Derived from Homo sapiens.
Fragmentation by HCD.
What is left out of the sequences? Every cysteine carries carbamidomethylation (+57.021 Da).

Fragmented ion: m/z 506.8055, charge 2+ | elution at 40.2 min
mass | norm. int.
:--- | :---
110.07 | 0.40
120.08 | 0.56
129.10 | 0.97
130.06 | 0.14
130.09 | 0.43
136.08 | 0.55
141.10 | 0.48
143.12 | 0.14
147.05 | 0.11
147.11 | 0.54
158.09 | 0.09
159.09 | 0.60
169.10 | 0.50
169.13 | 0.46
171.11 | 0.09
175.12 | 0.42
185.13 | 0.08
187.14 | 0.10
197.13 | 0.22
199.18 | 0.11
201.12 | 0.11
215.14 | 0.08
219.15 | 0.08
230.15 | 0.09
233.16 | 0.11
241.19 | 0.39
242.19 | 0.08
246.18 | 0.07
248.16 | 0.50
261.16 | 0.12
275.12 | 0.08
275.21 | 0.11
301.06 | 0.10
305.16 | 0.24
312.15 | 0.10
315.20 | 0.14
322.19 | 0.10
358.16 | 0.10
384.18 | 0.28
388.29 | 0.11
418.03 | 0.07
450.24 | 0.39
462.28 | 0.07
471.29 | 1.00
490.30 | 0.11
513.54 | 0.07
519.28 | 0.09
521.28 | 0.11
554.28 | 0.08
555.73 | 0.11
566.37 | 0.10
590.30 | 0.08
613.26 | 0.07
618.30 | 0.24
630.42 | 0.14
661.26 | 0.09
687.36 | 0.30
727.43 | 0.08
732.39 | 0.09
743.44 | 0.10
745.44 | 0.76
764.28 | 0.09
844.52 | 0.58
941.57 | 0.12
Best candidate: APVDLELKK - very high, 99%
PTMs: none | Elemental formula: C46H81N11O14 | Monoisotopic mass: 1011.5964 Da | Bond coverage: 7 of 8 | Source protein: Prefoldin subunit 1 (PFDN1, O60925) | Location: 3-11 | Protein's organism: Homo sapiens | Measured neutral mass: 1011.596 Da | Order taken from the database: L5-E6
Annotated peaks:
147.11,y1 +K
275.21,y2 +K
388.29,y3 +L
630.42,y5 +LE
745.44,y6 +D
844.52,y7 +V
941.57,y8 +P
471.29,y8(2+)
169.10,b2 +AP
129.10,y1-H2O
130.09,y1-NH3
727.43,y6-H2O
462.28,y8-H2O(2+)
141.10,a2
312.15,int PVD
358.16,int DLE
554.28,int PVDLE